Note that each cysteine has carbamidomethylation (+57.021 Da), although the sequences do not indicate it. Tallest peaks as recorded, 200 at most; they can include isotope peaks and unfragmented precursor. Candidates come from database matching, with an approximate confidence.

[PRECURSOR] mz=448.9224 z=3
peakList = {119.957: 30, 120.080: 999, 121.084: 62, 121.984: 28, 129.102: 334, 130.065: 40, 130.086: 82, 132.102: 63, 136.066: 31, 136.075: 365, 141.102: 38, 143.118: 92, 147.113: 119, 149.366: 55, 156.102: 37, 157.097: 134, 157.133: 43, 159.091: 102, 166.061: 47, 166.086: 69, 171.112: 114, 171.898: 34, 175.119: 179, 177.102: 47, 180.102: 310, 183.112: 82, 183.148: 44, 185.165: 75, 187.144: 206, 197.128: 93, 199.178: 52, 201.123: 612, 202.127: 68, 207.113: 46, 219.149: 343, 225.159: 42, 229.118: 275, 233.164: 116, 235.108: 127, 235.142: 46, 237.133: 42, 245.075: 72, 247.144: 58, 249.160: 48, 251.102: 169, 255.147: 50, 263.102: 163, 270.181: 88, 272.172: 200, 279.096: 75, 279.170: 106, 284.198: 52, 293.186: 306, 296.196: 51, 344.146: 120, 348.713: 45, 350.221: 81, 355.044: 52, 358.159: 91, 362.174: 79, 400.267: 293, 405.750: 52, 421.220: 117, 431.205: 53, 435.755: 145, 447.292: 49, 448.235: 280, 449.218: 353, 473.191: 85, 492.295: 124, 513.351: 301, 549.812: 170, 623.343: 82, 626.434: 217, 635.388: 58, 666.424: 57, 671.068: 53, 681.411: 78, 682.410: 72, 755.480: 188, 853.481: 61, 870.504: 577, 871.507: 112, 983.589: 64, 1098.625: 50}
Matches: {"VFDIDELIKPR": "99%"}
Mods: none; Share of listed intensity explained: 53%; Cleavages seen: 10 of 10; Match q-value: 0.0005; Measured neutral mass: 1343.745 Da; Order taken from the database: none
Labelled peaks: 175.119 -> y1 | 272.172 -> y2 | 400.267 -> y3 | 513.351 -> y4 | 626.434 -> y5 | 755.480 -> y6 | 870.504 -> y7 | 435.755 -> y7^2 | 983.589 -> y8 | 492.295 -> y8^2 | 1098.625 -> y9 | 549.812 -> y9^2 | 623.343 -> y10^2 | 247.144 -> b2 | 362.174 -> b3 | 255.147 -> y2-17 | 853.481 -> y7-17 | 219.149 -> a2 | 201.123 -> internal DI-28 | 229.118 -> internal DI | 235.108 -> internal FD-28 | 245.075 -> internal DE | 263.102 -> internal FD | 344.146 -> internal DID | 358.159 -> internal IDE | 473.191 -> internal DIDE | 120.080 -> F immonium | 121.084 -> F immonium+i | 202.127 -> internal DI-28+i | 871.507 -> y7+i

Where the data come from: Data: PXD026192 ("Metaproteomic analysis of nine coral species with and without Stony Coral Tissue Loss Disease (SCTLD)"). Experimental condition: organism: Meandrina meandrites; material: coral nubbin (tissue with skeleton). Proteolytic enzyme: trypsin. For these measurements the instrument was Orbitrap Fusion Lumos.